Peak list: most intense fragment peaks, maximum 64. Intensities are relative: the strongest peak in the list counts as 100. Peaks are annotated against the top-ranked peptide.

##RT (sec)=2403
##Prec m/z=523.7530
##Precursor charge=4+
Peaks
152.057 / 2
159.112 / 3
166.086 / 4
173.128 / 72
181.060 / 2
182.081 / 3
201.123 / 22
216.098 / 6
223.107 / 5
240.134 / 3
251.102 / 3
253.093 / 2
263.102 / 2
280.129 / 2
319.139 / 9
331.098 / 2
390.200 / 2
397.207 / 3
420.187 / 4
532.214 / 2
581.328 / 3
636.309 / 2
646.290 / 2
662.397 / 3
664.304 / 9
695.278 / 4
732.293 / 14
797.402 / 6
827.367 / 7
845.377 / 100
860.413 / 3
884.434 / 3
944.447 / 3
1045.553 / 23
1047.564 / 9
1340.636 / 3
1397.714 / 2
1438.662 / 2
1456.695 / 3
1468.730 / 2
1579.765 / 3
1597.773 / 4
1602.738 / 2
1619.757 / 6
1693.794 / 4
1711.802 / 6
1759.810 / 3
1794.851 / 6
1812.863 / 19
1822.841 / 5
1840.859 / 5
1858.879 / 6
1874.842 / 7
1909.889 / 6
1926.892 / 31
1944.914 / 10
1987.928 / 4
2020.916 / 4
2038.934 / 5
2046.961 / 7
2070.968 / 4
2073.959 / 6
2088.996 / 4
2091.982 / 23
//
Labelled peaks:
166.086 → y1+
216.098 → b2+
263.102 → y2-NH3+
280.129 → y2+
532.214 → y4+
695.278 → y5+
1397.714 → b11+
1456.695 → y11+
1602.738 → y12-NH3+
1619.757 → y12+
1794.851 → b14-H2O+
1812.863 → b14+
1858.879 → y14-H2O+
1909.889 → b15-NH3+
1926.892 → b15+
1987.928 → y15-NH3+
2091.982 → prec+
Candidate peptides:
#1 SQEKYSNRLYKYDHNF (prob. 0.90)
Formula: C94H134N26O29
Calculated monoisotopic mass: 2090.9810 Da
Error: +0.9 ppm
Explained intensity: 24%
Bonds covered: 7 of 15
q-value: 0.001
Protein match: Dipeptidyl peptidase 1 (CTSC, P53634)
Protein positions: 159-174
Neutral mass: 2090.983 Da
Order not fixed by the main ion series: S1-Q2, E3-K4, S6-K11, D13-H14

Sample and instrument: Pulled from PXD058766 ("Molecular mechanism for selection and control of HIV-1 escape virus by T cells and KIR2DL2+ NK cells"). The study's record names Homo sapiens and Human immunodeficiency virus 1. Recorded for this sample: strain: CD4.221-C*12:02; material: B lymphoblastoid cells; treatment: HIV-1 NL4-3 infection; genotype: virus wild type; time: 3 days post infection; extract: HLA class I peptides (W6/32 immunoprecipitation); fraction: odd fraction pool. There was no protease digestion in this experiment. The mass spectrometer was Q Exactive HF.